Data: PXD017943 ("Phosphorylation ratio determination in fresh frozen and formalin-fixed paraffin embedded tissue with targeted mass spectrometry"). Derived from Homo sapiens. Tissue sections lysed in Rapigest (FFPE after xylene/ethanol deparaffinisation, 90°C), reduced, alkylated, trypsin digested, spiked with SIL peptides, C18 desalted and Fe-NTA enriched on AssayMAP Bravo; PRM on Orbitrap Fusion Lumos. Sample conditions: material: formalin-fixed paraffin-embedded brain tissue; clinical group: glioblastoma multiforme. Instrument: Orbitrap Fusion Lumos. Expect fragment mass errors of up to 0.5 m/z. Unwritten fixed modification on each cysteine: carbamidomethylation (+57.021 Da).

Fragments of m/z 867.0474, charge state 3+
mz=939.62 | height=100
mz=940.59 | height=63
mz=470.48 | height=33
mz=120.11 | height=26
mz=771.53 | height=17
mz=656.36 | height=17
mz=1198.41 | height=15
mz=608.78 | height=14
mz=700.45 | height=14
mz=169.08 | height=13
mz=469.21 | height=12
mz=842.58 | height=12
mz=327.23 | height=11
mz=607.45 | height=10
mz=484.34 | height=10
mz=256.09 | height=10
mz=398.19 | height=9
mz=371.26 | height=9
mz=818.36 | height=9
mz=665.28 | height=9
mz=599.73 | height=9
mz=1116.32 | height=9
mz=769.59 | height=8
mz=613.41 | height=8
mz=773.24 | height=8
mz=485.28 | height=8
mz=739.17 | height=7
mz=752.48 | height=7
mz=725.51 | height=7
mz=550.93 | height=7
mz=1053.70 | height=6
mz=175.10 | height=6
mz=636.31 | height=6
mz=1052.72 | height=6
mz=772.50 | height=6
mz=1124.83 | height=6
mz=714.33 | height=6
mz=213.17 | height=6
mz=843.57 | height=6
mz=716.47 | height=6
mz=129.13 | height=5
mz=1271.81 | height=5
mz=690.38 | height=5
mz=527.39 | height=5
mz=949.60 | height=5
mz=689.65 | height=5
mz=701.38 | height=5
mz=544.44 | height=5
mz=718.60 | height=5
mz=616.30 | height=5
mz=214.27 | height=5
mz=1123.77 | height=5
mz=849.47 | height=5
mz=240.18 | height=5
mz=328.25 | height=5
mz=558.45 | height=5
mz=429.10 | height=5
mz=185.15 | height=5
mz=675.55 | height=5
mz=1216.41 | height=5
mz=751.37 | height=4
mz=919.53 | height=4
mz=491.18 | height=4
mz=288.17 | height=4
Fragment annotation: y1 +R = 175.10, y2 +I = 288.17, y4 +PV = 484.34, y5 +E = 613.41, y6 +S = 700.45, y7 +A = 771.53, y8 +A = 842.58, y9 +P = 939.62, y9^2 = 470.48, y10 +L = 1052.72, y11 +A = 1123.77, b10 = 1216.41, b10^2 = 608.78, b11^2 +L = 665.28, b7-H3PO4 = 773.24, b10-H2O = 1198.41, b10-H2O^2 = 599.73, b11-H3PO4^2 = 616.30, b11-H2O^2 = 656.36, b13-H3PO4^2 = 725.51, a1 = 129.13, imm. F = 120.11, y6 M+1 = 701.38, y7 M+1 = 772.50, y8 M+1 = 843.57, y9 M+1 = 940.59
Putative peptide: RGS(+79.97)S(+79.97)GS(+79.97)VDETLFALPAASEPVIR [0.80]; RGS(+79.97)S(+79.97)GSVDET(+79.97)LFALPAASEPVIR [0.05]; RGSS(+79.97)GS(+79.97)VDET(+79.97)LFALPAASEPVIR [0.05]
Too few site-determining ions to place the modification firmly.
Protein: Reticulon-4 (RTN4, Q9NQC3)
Protein's organism: Homo sapiens
Observed mass: 2598.120 Da